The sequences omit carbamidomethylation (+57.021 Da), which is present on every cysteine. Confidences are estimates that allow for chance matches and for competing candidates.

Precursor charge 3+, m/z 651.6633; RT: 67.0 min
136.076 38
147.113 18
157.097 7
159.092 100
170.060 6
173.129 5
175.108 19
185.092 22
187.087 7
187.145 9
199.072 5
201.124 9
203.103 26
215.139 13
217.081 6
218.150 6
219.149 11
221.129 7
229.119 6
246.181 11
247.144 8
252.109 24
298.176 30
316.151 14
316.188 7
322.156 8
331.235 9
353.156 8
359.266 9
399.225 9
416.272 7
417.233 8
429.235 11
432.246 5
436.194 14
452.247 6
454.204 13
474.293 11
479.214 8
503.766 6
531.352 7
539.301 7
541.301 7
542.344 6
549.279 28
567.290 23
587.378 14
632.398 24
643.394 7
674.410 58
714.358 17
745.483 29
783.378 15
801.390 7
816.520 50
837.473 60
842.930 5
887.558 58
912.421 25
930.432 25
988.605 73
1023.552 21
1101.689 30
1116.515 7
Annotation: 147.113 = y1 +K, 246.181 = y2 +V, 359.266 = y3 +L, 474.293 = y4 +D, 587.378 = y5 +L, 674.410 = y6 +S, 837.473 = y7 +Y, 1023.552 = y8 +W, 252.109 = b2 +NH, 353.156 = b3 +T, 454.204 = b4 +T, 567.290 = b5 +I, 714.358 = b6 +F, 801.390 = b7 +S, 930.432 = b8 +E, 1116.515 = b9 +W, 503.766 = y8-NH3++, 842.930 = y14-NH3++, 436.194 = b4-H2O, 549.279 = b5-H2O, 783.378 = b7-H2O, 912.421 = b8-H2O, 539.301 = a5, 173.129 = internal SL-CO, 187.145 = internal TI-CO, 199.072 = internal SE-H2O, 201.124 = internal SL, 215.139 = internal TI, 217.081 = internal SE, 229.119 = internal LD, 316.151 = internal SLD, 429.235 = internal SLDL, 479.214 = internal YSLD, 136.076 = Y immonium, 159.092 = W immonium
Interpretation: NHTTIFSEWYSLDLVK (prob. 0.99)
Modifications: none; Molecular formula: C91H133N21O27; Precursor error: +0.0 ppm; Backbone bonds with an ion: 14 of 15; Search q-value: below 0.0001; Observed mass: 1951.968 Da
Another precursor seems to contribute: TTLTAAITTVLAK (2+, m/z 652.40): 203.103 = b2, 218.150 = y2, 316.188 = b3, 331.235 = y3, 417.233 = b4, 531.352 = y5, 632.398 = y6, 745.483 = y7, 816.520 = y8, 887.558 = y9, 988.605 = y10, 1101.689 = y11

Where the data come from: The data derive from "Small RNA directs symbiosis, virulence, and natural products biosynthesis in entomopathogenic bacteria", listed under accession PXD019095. The sample derives from Photorhabdus laumondii. Enzyme: trypsin. These spectra were measured on Q Exactive.